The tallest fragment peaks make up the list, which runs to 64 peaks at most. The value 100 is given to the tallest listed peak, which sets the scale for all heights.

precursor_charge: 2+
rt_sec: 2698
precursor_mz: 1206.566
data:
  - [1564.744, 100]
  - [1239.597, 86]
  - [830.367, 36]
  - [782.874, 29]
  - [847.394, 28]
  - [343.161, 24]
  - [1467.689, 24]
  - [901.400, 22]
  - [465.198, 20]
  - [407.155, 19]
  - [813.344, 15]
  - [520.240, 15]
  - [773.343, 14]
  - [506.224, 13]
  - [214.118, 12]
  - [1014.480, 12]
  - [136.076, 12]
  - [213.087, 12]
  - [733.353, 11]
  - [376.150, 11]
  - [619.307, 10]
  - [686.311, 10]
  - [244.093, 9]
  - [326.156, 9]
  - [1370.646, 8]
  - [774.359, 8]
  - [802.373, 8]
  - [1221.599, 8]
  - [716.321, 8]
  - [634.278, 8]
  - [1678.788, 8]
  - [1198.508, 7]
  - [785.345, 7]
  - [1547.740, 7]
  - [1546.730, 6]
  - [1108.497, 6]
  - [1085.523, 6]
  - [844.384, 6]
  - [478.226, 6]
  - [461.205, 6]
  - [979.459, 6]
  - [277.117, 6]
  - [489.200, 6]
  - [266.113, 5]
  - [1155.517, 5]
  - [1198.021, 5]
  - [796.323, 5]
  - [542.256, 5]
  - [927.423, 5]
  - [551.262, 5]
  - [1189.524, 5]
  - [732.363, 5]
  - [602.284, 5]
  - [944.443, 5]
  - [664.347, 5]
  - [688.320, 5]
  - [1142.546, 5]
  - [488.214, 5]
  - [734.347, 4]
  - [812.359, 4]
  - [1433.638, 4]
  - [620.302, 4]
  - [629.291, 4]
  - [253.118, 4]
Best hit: VNEYLNNPPMPGALGASGSSGHEL picked at isotope +1
How sure: 0.90
PTMs: none
Calculated mass: 2410.1223 Da
Protein: Proteasomal ubiquitin receptor ADRM1 (ADRM1, Q16186)
Residues: 124-147
Species: Homo sapiens
Assignments: y5 542.256, y6 629.291, y7 686.311, y8 773.343, y9 844.384, y10 901.400, y11 1014.480, y12 1085.523, y13 1142.546, y14 1239.597, y14(2+) 620.302, y15 1370.646, y16 1467.689, y16(2+) 734.347, y17 1564.744, y17(2+) 782.874, y18 1678.788, b2 214.118, b3 343.161, b4 506.224, b5 619.307, b6 733.353, b7 847.394, b8 944.443, y17-18 1546.730, b4-18 488.214, b4-17 489.200, b5-17 602.284, b6-17 716.321, b7-17 830.367, b8-17 927.423, b10-17 1155.517, a4 478.226, internal NE 244.093, internal PPM 326.156, internal NEY 407.155, internal NEYL 520.240, internal PPMPGA 551.262, Y immonium 136.076, y17-18 iso1 1547.740

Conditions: Origin (species): Homo sapiens. The fragments were produced by HCD.